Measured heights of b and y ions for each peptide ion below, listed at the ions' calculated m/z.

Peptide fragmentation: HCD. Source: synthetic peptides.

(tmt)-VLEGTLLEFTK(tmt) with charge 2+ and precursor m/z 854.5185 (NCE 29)
329.239	97	b_1
376.276	66	y_1
442.323	53	b_2
477.323	28	y_2
571.365	97	b_3
624.392	65	y_3
628.387	21	b_4
729.434	41	b_5
753.434	54	y_4
842.518	52	b_6
866.518	49	y_5
955.603	46	b_7
979.603	27	y_6
1080.650	10	y_7
1084.645	50	b_8
1137.672	85	y_8
1231.714	24	b_9
1266.714	50	y_9
1332.761	31	b_10
1379.798	100	y_10

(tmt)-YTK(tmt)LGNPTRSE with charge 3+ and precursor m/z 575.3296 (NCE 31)
148.060	5	y_1
235.092	16	y_2
393.234	10	b_1
426.273	15	b_3++
482.815	23	b_4++
492.241	2	y_4
494.281	3	b_2
511.326	18	b_5++
568.347	100	b_6++
589.294	17	y_5
615.854	7	y_9++
616.874	2	b_7++
666.378	19	y_10++
667.398	18	b_8++
703.337	4	y_6
760.358	9	y_7
873.442	4	y_8

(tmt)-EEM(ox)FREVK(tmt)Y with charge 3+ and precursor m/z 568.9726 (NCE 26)
182.081	17	y_1
359.213	33	b_1
462.279	17	y_5++
469.734	42	b_5++
488.255	58	b_2
534.255	33	b_6++
535.813	25	y_6++
539.339	100	y_2
609.331	67	y_7++
635.291	75	b_3
638.407	67	y_3
673.852	33	y_8++
767.450	67	y_4
782.359	25	b_4

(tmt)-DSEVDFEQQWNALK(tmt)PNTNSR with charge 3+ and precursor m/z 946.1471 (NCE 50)
175.119	30	y_1
262.151	11	y_2
345.197	84	b_1
376.194	7	y_3
432.229	38	b_2
477.242	5	y_4
561.272	93	b_3
591.284	3	y_5
660.340	22	b_4
688.337	17	y_6
775.367	100	b_5
922.436	11	b_6
1045.595	1	y_7
1051.478	7	b_7
1179.537	2	b_8

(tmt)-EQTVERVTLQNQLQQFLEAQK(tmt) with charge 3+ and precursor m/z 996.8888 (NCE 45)
359.213	45	b_1
376.276	100	y_1
486.769	9	b_6++
504.334	30	y_2
575.371	55	y_3
586.827	9	b_8++
588.319	33	b_3
643.369	11	b_9++
687.387	45	b_4
704.414	32	y_4
707.399	19	b_10++
764.420	31	b_11++
788.438	6	y_11++
816.430	36	b_5
817.498	22	y_5
828.449	36	b_12++
884.991	15	b_13++
949.021	13	b_14++
964.567	13	y_6
972.531	9	b_6
1013.050	6	b_15++
1086.584	5	b_16++
1092.625	5	y_7
1251.698	4	y_19++
1285.731	4	b_9
1413.790	4	b_10
1527.833	7	b_11

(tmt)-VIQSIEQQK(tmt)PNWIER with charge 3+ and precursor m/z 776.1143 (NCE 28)
175.119	52	y_1
304.162	5	y_2
329.239	43	b_1
442.323	22	b_2
570.381	15	b_3
586.343	5	y_7++
603.325	5	y_4
650.372	12	y_8++
657.413	16	b_4
714.401	44	y_9++
756.961	100	b_9++
778.923	10	y_10++
814.421	53	y_6
835.465	6	y_11++
862.509	11	b_11++
878.981	12	y_12++
899.540	18	b_6
943.010	18	y_13++
955.549	9	b_12++
999.552	39	y_14++
1012.091	5	b_13++
1027.599	4	b_7
1076.612	27	b_14++
1155.657	4	b_8

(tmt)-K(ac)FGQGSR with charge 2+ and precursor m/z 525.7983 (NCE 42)
175.119	100	y_1
319.172	5	y_3
395.226	9	b_5++
400.276	42	b_1
504.252	13	y_5
547.344	21	b_2
604.366	18	b_3
651.321	32	y_6
732.424	15	b_4
789.446	9	b_5

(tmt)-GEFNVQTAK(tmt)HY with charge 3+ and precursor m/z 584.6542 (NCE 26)
319.140	27	y_2
338.703	4	y_3++
374.221	6	y_4++
416.234	6	b_2
424.745	11	y_5++
488.774	6	y_6++
538.309	6	y_7++
563.303	9	b_3
668.864	1	y_9++
676.398	19	y_3
677.346	52	b_4
717.411	100	b_9++
747.435	20	y_4
776.414	29	b_5
785.941	2	b_10++
848.483	33	y_5
904.473	10	b_6
976.541	12	y_6
1005.520	3	b_7
1076.557	3	b_8

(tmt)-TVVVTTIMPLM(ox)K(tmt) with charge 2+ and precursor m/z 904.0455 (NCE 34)
331.218	51	b_1
376.276	35	y_1
430.286	79	b_2
523.311	9	y_2
529.355	100	b_3
628.423	66	b_4
636.395	2	y_3
729.471	30	b_5
733.448	45	y_4
830.518	29	b_6
864.488	23	y_5
943.603	26	b_7
977.573	7	y_6
1074.643	30	b_8
1078.620	8	y_7
1179.668	12	y_8
1278.736	7	y_9
1284.780	2	b_10
1377.805	4	y_10
1476.873	1	y_11

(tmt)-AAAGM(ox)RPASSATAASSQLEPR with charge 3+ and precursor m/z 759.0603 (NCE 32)
175.119	28	y_1
272.172	100	y_2
301.207	15	b_1
372.244	9	b_2
401.214	3	y_3
402.223	3	b_6++
443.282	8	b_3
486.268	13	b_8++
500.303	10	b_4
514.298	6	y_4
642.357	5	y_5
647.338	2	b_5
659.343	5	b_12++
694.861	5	b_13++
729.389	9	y_6
730.380	6	b_14++
736.871	3	y_15++
773.896	3	b_15++
814.921	9	y_16++
816.421	11	y_7
817.412	6	b_16++
881.441	8	b_17++
887.458	10	y_8
937.983	3	b_18++
952.468	2	y_19++
958.495	14	y_9
987.987	2	y_20++
1002.505	7	b_19++
1051.031	3	b_20++
1059.543	23	y_10
1130.580	10	y_11
1217.612	10	y_12
1304.644	7	y_13
1375.681	2	y_14
1472.734	24	y_15